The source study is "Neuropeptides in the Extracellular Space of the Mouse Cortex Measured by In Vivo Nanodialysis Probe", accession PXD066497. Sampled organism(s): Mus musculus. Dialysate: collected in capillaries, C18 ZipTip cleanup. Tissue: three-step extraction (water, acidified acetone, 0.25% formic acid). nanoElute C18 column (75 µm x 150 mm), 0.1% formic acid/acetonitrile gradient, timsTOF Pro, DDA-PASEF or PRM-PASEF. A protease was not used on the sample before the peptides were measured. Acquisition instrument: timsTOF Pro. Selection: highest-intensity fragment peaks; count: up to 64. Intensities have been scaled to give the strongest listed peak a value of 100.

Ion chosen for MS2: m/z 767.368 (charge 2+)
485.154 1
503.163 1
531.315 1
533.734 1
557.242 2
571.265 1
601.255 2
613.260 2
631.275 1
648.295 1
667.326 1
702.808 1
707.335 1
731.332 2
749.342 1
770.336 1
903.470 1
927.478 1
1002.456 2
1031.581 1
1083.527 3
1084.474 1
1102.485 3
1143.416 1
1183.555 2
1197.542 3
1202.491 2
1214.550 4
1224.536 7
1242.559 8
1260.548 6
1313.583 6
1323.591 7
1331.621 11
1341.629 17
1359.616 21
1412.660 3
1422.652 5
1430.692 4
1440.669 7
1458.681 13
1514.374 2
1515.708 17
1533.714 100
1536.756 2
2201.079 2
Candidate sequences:
#1 EEEDKKEDVGTVVG [0.99]
PTMs: none
Chemical formula: C63H104N16O28
Calculated monoisotopic mass: 1532.7206 Da
Intensity explained: 69%
From protein: Endoplasmic reticulum chaperone BiP (Hspa5, P20029)
Location: 20-33
Organism: Mus musculus
Observed mass: 1532.721 Da
Fragment matches:
ion	m/z
y6	531.315
y9	903.470
y10	1031.581
b4	503.163
b9	1102.485
b11	1260.548
b12	1359.616
b13	1458.681
b4-H2O	485.154
b9-H2O	1084.474
b11-H2O	1242.559
b12-H2O	1341.629
b13-H2O	1440.669
a12	1331.621
a13	1430.692
parent	1533.714